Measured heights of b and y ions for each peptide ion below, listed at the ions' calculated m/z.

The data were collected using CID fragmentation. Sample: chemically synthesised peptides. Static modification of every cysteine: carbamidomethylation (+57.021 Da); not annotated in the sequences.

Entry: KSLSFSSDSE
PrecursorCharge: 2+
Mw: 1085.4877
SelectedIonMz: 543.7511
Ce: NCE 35
mz: [563.319, 939.442, 852.410, 524.183, 650.351, 470.225, 758.284, 671.252, 235.092, 737.383, 416.250, 437.151, 329.218, 958.400, 350.119, 426.709, 871.368, 369.195, 216.134, 282.163, 325.679]
intensity: [100, 86, 75, 68, 50, 49, 38, 34, 31, 28, 27, 26, 22, 17, 8, 7, 7, 4, 3, 2, 2]
assignment: ["b5", "b9", "b8", "y5", "b6", "b9^2", "y7", "y6", "y2", "b7", "b4", "y4", "b3", "y9", "y3", "b8^2", "y8", "b7^2", "b2", "b5^2", "b6^2"]

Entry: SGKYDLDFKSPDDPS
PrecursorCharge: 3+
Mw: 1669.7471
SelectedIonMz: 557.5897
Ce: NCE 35
mz: [734.833, 527.764, 551.246, 779.357, 677.320, 617.241, 203.103, 390.182, 926.425, 530.209, 571.280, 664.330, 745.336, 318.130, 332.669, 446.706, 463.716, 504.219, 618.275, 783.360, 276.127, 892.405]
intensity: [100, 15, 13, 12, 9, 8, 7, 4, 4, 3, 3, 3, 3, 2, 2, 2, 2, 2, 2, 2, 1, 1]
assignment: ["b13^2", "b9^2", "b5", "b7", "b12^2", "y6", "y2", "b7^2", "b8", "y5", "b10^2", "b6", "y7", "y3", "b6^2", "y8^2", "b8^2", "y9^2", "y11^2", "b14^2", "b5^2", "y8"]